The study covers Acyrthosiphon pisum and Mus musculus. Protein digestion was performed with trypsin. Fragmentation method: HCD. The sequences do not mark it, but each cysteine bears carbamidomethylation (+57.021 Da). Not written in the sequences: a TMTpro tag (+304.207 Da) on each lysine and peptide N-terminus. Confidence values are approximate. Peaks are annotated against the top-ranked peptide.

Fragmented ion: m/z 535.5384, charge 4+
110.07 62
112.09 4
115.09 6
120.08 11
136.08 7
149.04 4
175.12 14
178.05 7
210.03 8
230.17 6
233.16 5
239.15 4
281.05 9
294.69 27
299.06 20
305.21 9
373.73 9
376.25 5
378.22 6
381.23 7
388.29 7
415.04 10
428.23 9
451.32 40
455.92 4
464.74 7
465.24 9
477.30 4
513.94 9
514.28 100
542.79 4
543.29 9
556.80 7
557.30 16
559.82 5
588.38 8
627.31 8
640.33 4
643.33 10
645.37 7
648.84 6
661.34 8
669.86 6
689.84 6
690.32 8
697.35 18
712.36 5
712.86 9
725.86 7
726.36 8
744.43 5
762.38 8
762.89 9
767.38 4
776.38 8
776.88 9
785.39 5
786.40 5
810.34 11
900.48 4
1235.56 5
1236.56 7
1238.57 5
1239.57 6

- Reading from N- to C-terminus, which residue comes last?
  K, that is, lysine.

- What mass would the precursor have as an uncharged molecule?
  2138.124 Da. Working: subtract the proton mass 1.00728 from the m/z, then multiply by 4.

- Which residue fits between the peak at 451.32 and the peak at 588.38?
  The observed gap, 137.06, agrees with the residue mass of histidine (H), 137.06.

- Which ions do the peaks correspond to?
  y1 +K (451.32), y2 +H (588.38), y2++ (294.69), y4++ +GT (373.73), y9++ (689.84), b1 +A (376.25), b2 +T (477.30), b4++ +QR (381.23), b7++ +PPY (559.82), b9++ +CD (697.35), b10++ +G (725.86), b11++ +T (776.38), b4-NH3 (744.43), b11-H2O++ (767.38), internal RPPY (514.28), imm(H) (110.07), imm(R-NH3) (112.09), imm(Y) (136.08), intact tag (305.21), b10++ M+1 (726.36), b11++ M+1 (776.88)

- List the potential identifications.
  1. ATQRPPYCDGTHK - 99%

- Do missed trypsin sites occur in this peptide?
  No site was missed.

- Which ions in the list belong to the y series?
  y1, y2, y4 and y9.